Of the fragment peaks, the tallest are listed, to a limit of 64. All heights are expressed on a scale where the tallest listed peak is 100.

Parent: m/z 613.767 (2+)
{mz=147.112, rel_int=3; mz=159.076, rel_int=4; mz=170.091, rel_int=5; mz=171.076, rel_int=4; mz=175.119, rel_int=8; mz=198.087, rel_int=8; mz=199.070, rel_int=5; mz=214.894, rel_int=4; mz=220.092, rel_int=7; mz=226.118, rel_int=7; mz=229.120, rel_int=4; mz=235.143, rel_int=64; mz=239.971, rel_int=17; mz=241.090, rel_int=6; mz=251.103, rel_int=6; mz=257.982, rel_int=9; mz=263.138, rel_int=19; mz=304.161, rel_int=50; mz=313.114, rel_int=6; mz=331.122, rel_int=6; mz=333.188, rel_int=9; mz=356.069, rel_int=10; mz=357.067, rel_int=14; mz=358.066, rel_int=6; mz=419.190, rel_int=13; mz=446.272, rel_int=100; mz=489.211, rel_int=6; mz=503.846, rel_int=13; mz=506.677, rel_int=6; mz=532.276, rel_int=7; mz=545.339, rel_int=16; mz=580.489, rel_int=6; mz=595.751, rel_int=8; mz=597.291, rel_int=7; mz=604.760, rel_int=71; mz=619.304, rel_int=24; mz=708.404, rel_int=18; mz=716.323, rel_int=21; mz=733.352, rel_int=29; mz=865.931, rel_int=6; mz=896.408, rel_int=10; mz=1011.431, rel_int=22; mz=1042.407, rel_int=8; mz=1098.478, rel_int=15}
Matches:
1. QSDYNSLDER | 99%
Monoisotopic mass: 1225.5211 Da; Bonds covered: 9 of 9; Residues whose order the peaks leave open: none
Peak assignments: 175.119 -> y1 | 198.087 -> b2-18 | 199.070 -> b2-17 | 229.120 -> int LD | 304.161 -> y2 | 313.114 -> b3-18 | 331.122 -> b3 | 419.190 -> y3 | 532.276 -> y4 | 604.760 -> precursor-18^2 | 619.304 -> y5 | 716.323 -> y6-17 | 733.352 -> y6 | 896.408 -> y7 | 1011.431 -> y8 | 1098.478 -> y9

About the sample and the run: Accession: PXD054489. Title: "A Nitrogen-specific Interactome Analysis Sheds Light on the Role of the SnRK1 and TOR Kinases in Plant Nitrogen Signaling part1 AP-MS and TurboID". Sample source (organism): Arabidopsis thaliana. The sample: strain: PSB-D cell culture; material: cell suspension culture cells. The sample was digested using trypsin. The measurements were made on Q Exactive.